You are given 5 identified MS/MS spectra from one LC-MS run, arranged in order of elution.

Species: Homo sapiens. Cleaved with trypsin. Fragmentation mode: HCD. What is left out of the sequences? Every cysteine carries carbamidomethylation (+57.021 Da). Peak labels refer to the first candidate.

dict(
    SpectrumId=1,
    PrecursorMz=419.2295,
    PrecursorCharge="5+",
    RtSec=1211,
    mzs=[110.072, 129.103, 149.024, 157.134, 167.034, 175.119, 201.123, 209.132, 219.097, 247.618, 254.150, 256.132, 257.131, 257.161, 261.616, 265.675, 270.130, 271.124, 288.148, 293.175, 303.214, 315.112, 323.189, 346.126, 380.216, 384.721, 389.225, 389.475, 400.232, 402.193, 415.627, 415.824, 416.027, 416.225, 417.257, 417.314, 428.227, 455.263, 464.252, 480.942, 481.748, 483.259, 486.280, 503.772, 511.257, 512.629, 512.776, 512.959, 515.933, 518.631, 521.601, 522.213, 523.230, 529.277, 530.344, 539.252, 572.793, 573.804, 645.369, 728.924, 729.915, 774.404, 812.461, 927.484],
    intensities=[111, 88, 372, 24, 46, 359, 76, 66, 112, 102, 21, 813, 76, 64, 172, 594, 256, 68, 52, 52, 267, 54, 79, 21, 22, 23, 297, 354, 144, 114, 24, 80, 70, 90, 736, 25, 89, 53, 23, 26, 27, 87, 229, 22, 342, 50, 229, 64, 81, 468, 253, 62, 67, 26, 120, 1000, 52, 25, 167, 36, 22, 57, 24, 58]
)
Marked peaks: 175.119 -> y1 +R; 303.214 -> y2 +K; 417.257 -> y3 +N; 209.132 -> y3^2; 530.344 -> y4 +I; 265.675 -> y4^2; 645.369 -> y5 +D; 323.189 -> y5^2; 774.404 -> y6 +E; 481.748 -> y8^2 +ST; 728.924 -> y12^2; 486.280 -> y12^3; 518.631 -> y13^3 +P; 288.148 -> b2 +MR; 402.193 -> b3 +N; 539.252 -> b4 +H; 270.130 -> b4^2; 483.259 -> b12^3; 521.601 -> b13^3 +D; 400.232 -> y3-NH3; 257.161 -> y4-NH3^2; 271.124 -> b2-NH3; 261.616 -> b4-NH3^2; 511.257 -> a4; 415.627 -> precursor-H2O^5; 415.824 -> precursor-NH3^5; 201.123 -> int IS; 346.126 -> int TED; 110.072 -> immonium H; 416.027 -> precursor-NH3^5 iso1; 416.225 -> precursor-NH3^5 iso2
ID: MRNHPPRKISTEDINKR, probability 99%
Protein match: Cyclin-dependent kinase 16 (CDK16, Q00536); Precursor neutral mass: 2091.111 Da

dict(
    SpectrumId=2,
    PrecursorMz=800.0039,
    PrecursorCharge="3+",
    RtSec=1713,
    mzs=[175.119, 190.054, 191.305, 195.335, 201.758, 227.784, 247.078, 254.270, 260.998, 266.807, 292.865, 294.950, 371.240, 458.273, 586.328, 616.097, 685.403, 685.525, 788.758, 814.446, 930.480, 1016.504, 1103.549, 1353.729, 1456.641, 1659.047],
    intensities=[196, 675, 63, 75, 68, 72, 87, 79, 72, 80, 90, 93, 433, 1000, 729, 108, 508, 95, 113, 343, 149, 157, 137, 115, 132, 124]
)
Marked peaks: 175.119 -> y1 +R; 371.240 -> y3 +PV; 458.273 -> y4 +S; 586.328 -> y5 +Q; 685.403 -> y6 +V; 814.446 -> y7 +E; 1016.504 -> y9 +SD; 1103.549 -> y10 +S; 190.054 -> b1 +(ac)-M(ox); 247.078 -> b2 +G
ID: (ac)-M(ox)GSDGESDQASATSSDEVQSPVR, probability 90%
Protein match: Cyclin-dependent kinase 16 (CDK16, Q00536); Precursor neutral mass: 2396.990 Da

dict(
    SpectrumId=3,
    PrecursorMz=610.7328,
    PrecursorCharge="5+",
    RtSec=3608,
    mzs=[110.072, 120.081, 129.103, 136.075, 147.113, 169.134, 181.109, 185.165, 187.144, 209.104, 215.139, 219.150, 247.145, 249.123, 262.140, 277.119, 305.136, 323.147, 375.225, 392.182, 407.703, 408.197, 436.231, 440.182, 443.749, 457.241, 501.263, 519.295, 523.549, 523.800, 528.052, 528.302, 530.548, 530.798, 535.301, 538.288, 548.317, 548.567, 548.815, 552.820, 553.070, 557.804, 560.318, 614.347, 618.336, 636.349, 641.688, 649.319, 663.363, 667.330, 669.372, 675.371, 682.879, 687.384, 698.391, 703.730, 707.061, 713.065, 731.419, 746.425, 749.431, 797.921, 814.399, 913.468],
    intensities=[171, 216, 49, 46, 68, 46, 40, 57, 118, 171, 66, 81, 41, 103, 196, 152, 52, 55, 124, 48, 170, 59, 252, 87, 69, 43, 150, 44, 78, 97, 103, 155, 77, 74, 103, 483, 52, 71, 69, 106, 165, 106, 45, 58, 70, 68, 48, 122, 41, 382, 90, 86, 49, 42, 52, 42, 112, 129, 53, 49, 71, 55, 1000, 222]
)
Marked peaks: 147.113 -> y1 +K; 262.140 -> y2 +D; 375.225 -> y3 +L; 538.288 -> y4 +Y; 667.330 -> y5 +E; 814.399 -> y6 +F; 407.703 -> y6^2; 913.468 -> y7 +V; 457.241 -> y7^2; 209.104 -> b2 +HA; 323.147 -> b3 +N; 436.231 -> b4 +I; 535.301 -> b5 +V; 636.349 -> b6 +T; 749.431 -> b7 +L; 443.749 -> b8^2 +H; 501.263 -> b9^2 +D; 557.804 -> b10^2 +I; 614.347 -> b11^2 +I; 682.879 -> b12^2 +H; 797.921 -> b14^2 +TE; 641.688 -> b17^3 +KSL; 675.371 -> b18^3 +T; 713.065 -> b19^3 +L; 129.103 -> y1-H2O; 649.319 -> y5-H2O; 305.136 -> b3-H2O; 618.336 -> b6-H2O; 731.419 -> b7-H2O; 181.109 -> a2; 187.144 -> int TL-CO; 215.139 -> int TL; 219.150 -> int VF-CO; 247.145 -> int VF; 249.123 -> int FE-CO; 277.119 -> int FE; 392.182 -> int YLD; 440.182 -> int FEY; 110.072 -> immonium H; 120.081 -> immonium F; 136.075 -> immonium Y
ID: HANIVTLHDIIHTEKSLTLVFEYLDK, probability 99%
Protein match: Cyclin-dependent kinase 16 (CDK16, Q00536); Precursor neutral mass: 3048.628 Da

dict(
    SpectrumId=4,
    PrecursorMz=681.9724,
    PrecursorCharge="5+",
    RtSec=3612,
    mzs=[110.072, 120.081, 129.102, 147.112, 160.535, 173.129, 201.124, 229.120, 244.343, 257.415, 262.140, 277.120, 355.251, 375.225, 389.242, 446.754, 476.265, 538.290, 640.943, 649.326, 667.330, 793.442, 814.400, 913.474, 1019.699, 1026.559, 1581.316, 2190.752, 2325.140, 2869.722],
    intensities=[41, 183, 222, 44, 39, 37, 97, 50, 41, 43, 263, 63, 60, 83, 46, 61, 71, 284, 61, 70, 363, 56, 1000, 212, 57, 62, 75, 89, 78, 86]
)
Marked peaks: 147.112 -> y1 +K; 262.140 -> y2 +D; 375.225 -> y3 +L; 538.290 -> y4 +Y; 667.330 -> y5 +E; 814.400 -> y6 +F; 913.474 -> y7 +V; 1026.559 -> y8 +L; 229.120 -> b2 +DL; 129.102 -> y1-H2O; 649.326 -> y5-H2O; 476.265 -> b4-H2O; 201.124 -> a2; 277.120 -> int FE; 110.072 -> immonium H; 120.081 -> immonium F
ID: DLKHANIVTLHDIIHTEKSLTLVFEYLDK, probability 90%
Protein match: Cyclin-dependent kinase 16 (CDK16, Q00536); Precursor neutral mass: 3404.826 Da

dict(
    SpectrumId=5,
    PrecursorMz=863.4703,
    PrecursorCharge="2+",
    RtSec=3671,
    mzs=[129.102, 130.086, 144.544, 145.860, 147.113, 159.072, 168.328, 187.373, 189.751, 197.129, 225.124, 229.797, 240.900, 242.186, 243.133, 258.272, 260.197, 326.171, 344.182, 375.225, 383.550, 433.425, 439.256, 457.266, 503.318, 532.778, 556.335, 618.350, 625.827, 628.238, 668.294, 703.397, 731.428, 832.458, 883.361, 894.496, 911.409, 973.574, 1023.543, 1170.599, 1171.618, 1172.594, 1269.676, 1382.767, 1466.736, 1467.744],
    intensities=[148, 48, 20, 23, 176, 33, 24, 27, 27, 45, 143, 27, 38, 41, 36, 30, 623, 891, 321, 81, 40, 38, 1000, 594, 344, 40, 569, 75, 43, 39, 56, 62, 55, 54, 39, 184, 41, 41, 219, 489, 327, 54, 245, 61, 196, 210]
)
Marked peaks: 147.113 -> y1 +K; 260.197 -> y2 +L; 375.225 -> y3 +D; 503.318 -> y4 +K; 618.350 -> y5 +D; 731.428 -> y6 +L; 894.496 -> y7 +Y; 1023.543 -> y8 +E; 1170.599 -> y9 +F; 1269.676 -> y10 +V; 1382.767 -> y11 +L; 243.133 -> b2 +(ac)-SL; 344.182 -> b3 +T; 457.266 -> b4 +L; 556.335 -> b5 +V; 703.397 -> b6 +F; 832.458 -> b7 +E; 1466.736 -> b12; 129.102 -> y1-H2O; 130.086 -> y1-NH3; 242.186 -> y2-H2O; 225.124 -> b2-H2O; 326.171 -> b3-H2O; 439.256 -> b4-H2O; 1467.744 -> b12 iso1
ID: (ac)-SLTLVFEYLDKDLK, probability 99%
Precursor neutral mass: 1724.926 Da